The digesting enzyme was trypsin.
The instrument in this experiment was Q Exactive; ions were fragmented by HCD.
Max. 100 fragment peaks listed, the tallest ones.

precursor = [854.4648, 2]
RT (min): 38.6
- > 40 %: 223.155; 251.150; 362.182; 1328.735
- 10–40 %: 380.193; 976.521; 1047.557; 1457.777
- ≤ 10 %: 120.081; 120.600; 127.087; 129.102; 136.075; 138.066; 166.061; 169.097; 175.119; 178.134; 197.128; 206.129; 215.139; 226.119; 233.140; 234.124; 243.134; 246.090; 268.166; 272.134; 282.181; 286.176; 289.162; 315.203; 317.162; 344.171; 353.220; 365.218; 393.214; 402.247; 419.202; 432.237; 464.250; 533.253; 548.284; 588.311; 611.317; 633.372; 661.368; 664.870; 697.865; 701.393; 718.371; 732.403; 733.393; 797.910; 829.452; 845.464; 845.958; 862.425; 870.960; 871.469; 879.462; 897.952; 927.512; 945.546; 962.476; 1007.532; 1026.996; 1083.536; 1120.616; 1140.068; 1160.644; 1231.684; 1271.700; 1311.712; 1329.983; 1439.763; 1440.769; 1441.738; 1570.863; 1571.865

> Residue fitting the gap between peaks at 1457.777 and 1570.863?
The spacing comes out at 113.086. That corresponds to leucine or isoleucine (L/I), residue mass 113.084.

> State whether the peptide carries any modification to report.
Yes, report carbamidomethylation on E11.

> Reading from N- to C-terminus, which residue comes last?
Arginine, symbol R.

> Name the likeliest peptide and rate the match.
1. HLEPALAFQLE[+57.0215]LNR [90%]

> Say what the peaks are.
120.081 [imm F], 169.097 [internal-PA], 175.119 [y1], 215.139 [internal-LE-CO], 223.155 [a2], 233.140 [b2-H2O], 243.134 [internal-LE], 251.150 [b2], 272.134 [y2-NH3], 282.181 [internal-PAL], 289.162 [y2], 353.220 [internal-PALA], 362.182 [b3-H2O], 380.193 [b3], 402.247 [y3], 548.284 [b5], 588.311 [y4], 633.372 [a6], 661.368 [b6], 664.870 [y11 2+], 701.393 [y5], 732.403 [b7], 829.452 [y6], 845.464 [precursor-H2O 2+], 845.958 [precursor-NH3 2+], 976.521 [y7], 1007.532 [b9], 1047.557 [y8], 1120.616 [b10], 1160.644 [y9], 1231.684 [y10], 1311.712 [y11-NH3], 1328.735 [y11], 1439.763 [y12-H2O], 1440.769 [y12-H2O 13C], 1457.777 [y12], 1570.863 [y13], 1571.865 [y13 13C]

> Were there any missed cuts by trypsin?
The peptide contains none.

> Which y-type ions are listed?
y1, y2, y3, y4, y5, y6, y7, y8, y9, y10, y11, y12 and y13.

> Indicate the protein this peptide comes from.
Acetyl-CoA carboxylase 1 (ACACA, Q13085), residues 1372 to 1385; the same sequence is also encoded elsewhere (other genes: 1).

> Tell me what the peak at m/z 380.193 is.
The ion b3 accounts for m/z 380.193: the first 3 residues (HLE), charge 1+.